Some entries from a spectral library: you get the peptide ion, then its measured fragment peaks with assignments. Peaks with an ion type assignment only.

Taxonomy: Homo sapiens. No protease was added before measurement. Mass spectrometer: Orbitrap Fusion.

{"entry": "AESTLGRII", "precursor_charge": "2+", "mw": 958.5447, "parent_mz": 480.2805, "moz": [102.055, 161.092, 171.077, 173.092, 189.087, 201.087, 270.109, 327.213, 428.262, 458.309, 571.393, 672.441, 715.374, 741.461, 759.473, 870.502], "intensity": [15, 3, 4, 45, 3, 24, 4, 4, 2, 50, 39, 25, 3, 5, 100, 5], "annotation": ["E immonium", "internal-ST-CO", "internal-ST-H2O", "a2", "internal-ST", "b2", "b3-H2O", "internal-LGR", "internal-TLGR", "y4", "y5", "y6", "b7", "y7-H2O", "y7", "y8-H2O"]}
ID confidence: 99%

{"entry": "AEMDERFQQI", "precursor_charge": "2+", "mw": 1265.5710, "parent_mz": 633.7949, "moz": [101.070, 102.055, 104.053, 120.081, 173.093, 201.088, 242.151, 243.134, 561.283, 691.394, 732.304, 803.411, 820.433, 851.380, 879.372, 918.446, 935.470, 979.433, 1007.427, 1049.473, 1066.500, 1107.494, 1135.485], "intensity": [10, 14, 16, 9, 68, 53, 22, 15, 15, 15, 14, 16, 62, 12, 12, 25, 68, 44, 48, 35, 100, 17, 16], "annotation": ["Q immonium", "E immonium", "M immonium", "F immonium", "a2", "b2", "y2-H2O", "y2-NH3", "internal-ERFQ", "y5", "b6", "y6-NH3", "y6", "a7", "b7", "y7-NH3", "y7", "a8", "b8", "y8-NH3", "y8", "a9", "b9"]}
ID confidence: 99%